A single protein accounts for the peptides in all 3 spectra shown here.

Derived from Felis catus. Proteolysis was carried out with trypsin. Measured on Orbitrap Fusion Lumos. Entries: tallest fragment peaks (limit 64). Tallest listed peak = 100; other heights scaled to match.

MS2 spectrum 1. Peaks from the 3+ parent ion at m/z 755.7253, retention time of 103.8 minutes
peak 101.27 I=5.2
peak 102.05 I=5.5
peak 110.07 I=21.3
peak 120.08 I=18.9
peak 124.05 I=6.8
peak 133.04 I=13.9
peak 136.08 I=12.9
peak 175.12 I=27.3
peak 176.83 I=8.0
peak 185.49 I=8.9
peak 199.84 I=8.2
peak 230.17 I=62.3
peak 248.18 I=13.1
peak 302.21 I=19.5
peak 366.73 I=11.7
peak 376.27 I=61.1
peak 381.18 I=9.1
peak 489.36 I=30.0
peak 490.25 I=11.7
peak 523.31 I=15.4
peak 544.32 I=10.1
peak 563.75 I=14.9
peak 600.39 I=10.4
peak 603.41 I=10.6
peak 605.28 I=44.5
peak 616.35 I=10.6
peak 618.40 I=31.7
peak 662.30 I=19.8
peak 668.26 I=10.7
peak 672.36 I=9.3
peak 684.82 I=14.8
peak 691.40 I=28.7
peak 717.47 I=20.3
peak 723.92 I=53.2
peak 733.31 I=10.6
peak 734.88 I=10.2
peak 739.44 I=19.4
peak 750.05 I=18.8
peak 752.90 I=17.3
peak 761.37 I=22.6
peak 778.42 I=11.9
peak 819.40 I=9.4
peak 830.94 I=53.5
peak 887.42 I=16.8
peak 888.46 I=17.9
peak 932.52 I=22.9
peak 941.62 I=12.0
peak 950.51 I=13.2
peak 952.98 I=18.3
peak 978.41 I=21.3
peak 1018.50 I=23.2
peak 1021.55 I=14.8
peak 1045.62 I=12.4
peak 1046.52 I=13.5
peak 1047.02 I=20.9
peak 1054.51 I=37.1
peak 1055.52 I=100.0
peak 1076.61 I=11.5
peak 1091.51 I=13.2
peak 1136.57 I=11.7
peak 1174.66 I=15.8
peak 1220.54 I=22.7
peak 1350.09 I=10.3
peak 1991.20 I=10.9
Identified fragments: y1 = 175.12 | y3 = 603.41 | y3++ = 302.21 | y4++ = 366.73 | y6 = 932.52 | y7 = 1045.62 | y7++ = 523.31 | y8 = 1174.66 | y11++ = 752.90 | y13++ = 830.94 | y14++ = 888.46 | y15++ = 952.98 | b2 = 490.25 | b3 = 605.28 | b4 = 662.30 | b5 = 761.37 | b7 = 978.41 | b8 = 1091.51 | b9 = 1220.54 | precursor-NH3+++ = 750.05 | imm. E = 102.05 | imm. C(cam) = 133.04 | intact tag = 230.17
Rank 1: (tmt)-MEDGVGC(cam)LEIAEEAK(tmt)R
Probability: 0.99
Alternatives: none in contention
Further peaks fit a co-eluting peptide: (tmt)-SQVFSTAADGQTQVEIK(tmt), charge 3, m/z 756.41; its peaks: y1 = 376.27 | y2 = 489.36 | b3 = 544.32 | y3 = 618.40 | b4 = 691.40 | y4 = 717.47 | b5 = 778.42 | b7 = 950.51 | b8 = 1021.55 | b9 = 1136.57

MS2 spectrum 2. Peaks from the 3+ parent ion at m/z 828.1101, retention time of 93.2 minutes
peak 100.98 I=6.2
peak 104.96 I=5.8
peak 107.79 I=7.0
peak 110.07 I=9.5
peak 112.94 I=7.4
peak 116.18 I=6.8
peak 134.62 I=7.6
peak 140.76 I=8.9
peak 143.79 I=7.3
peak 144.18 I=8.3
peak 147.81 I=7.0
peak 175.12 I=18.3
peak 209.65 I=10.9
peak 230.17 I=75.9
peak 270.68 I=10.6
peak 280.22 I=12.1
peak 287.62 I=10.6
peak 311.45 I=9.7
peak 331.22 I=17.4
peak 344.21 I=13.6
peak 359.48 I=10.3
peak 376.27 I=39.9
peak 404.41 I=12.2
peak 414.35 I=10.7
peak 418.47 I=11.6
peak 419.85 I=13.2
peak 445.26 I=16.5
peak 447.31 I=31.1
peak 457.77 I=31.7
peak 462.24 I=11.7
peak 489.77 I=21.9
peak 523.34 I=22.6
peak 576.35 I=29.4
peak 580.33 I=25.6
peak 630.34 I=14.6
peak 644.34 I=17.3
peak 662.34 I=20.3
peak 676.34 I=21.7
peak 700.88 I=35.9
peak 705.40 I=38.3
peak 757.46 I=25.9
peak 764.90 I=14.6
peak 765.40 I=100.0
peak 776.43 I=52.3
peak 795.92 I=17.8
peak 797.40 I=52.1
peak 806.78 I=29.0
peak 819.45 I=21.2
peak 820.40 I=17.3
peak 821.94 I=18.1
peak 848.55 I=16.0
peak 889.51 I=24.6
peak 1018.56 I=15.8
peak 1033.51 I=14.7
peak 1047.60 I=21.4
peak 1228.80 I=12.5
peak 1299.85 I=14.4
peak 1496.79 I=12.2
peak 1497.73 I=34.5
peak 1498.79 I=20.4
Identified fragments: y1 = 376.27 | y2 = 447.31 | y3 = 576.35 | y4 = 705.40 | y5 = 776.43 | y6 = 889.51 | y6++ = 445.26 | y7 = 1018.56 | b4++ = 489.77 | b8++ = 676.34 | b10++ = 797.40 | precursor-CH4SO+++ = 806.78 | intact tag = 230.17
Rank 1: (tmt)-K(tmt)M(ox)EDGVGC(cam)LEIAEEAK(tmt)
Probability: 0.99
Alternatives: none in contention

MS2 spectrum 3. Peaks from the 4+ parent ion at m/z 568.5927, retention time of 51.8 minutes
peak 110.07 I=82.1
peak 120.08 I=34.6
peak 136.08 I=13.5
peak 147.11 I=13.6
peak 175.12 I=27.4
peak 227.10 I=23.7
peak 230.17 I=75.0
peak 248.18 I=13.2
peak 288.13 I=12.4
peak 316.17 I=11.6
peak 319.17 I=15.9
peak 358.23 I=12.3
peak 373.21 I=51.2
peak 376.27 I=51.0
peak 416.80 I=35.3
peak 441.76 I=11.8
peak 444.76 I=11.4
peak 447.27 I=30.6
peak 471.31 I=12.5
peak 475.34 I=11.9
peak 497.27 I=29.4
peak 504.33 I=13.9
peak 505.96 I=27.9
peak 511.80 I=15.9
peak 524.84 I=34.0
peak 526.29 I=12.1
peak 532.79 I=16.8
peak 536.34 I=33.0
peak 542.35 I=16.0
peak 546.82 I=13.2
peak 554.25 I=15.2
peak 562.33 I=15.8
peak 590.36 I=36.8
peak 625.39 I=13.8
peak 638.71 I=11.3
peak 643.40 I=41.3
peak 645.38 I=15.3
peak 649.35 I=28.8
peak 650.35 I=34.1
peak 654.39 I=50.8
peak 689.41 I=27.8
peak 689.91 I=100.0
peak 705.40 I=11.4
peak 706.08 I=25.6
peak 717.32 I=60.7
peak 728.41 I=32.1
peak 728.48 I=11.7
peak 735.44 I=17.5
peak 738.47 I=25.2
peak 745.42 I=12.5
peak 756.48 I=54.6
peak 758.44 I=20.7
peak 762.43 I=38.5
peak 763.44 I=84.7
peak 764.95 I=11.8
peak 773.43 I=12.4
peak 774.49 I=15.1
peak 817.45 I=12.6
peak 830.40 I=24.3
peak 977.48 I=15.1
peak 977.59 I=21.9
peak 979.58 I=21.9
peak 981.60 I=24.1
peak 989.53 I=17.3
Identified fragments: y1 = 376.27 | y3++ = 416.80 | y5++ = 524.84 | y6++ = 590.36 | y7++ = 654.39 | y8++ = 689.91 | y9++ = 758.44 | y9+++ = 505.96 | y13+++ = 638.71 | b1 = 358.23 | b2 = 471.31 | b3 = 542.35 | b4 = 643.40 | b5 = 756.48 | b6++ = 447.27 | b8++ = 546.82 | y7-H2O++ = 645.38 | b4-H2O = 625.39 | b5-H2O = 738.47 | a5 = 728.48 | imm. H = 110.07 | intact tag = 230.17
Rank 1: (tmt)-QIATLHAQMTDVK(tmt)K(tmt)
Probability: 0.99
Alternatives: none in contention

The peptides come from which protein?
Myosin-9 (MYH9, A0ABI7YXZ1).